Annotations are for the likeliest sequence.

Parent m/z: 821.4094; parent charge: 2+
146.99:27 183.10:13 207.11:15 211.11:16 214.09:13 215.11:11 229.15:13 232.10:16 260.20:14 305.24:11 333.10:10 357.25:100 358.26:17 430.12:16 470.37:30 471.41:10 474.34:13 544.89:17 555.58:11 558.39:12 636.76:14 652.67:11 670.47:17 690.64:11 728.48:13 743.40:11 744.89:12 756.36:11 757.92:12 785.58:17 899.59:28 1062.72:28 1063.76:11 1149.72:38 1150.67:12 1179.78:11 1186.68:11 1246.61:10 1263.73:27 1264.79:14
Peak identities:
* 214.09 = b3-H2O
* 232.10 = b3
* 260.20 = y2
* 357.25 = y3
* 358.26 = y3 isotope
* 470.37 = y4
* 471.41 = y4 isotope
* 670.47 = y6
* 743.40 = b7
* 785.58 = y7
* 899.59 = y8
* 1062.72 = y9
* 1063.76 = y9 isotope
* 1149.72 = y10
* 1150.67 = y10 isotope
* 1263.73 = y11
* 1264.79 = y11 isotope
Call: SGSFNSYNDTVLPIK - 99%
Modified residues: none
Formula: C73H112N18O25
Precursor mass error: -0.2 ppm
Bond coverage: 10 of 14
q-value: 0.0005
Protein match: SpoIID/LytB domain protein (Ccel_0527, B8I6L7)
Residues: 113-127
Organism: Ruminiclostridium cellulolyticum
Cleavage: one end was not made by the enzyme

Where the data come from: Sample details: organism: Ruminiclostridium cellulolyticum + Desulfovibrio vulgaris + Methanospirillum hungatei + Methanosaeta concilii; strain: H10 + Hildenborough + JF-1 + GP6; material: cells (quad-culture cell pellet); medium: modified VM medium with 10 g/L cellulose. Proteolysis: trypsin. Note that the data were acquired on LTQ Orbitrap Elite with HCD fragmentation. Fragment m/z values are accurate only to about 0.5.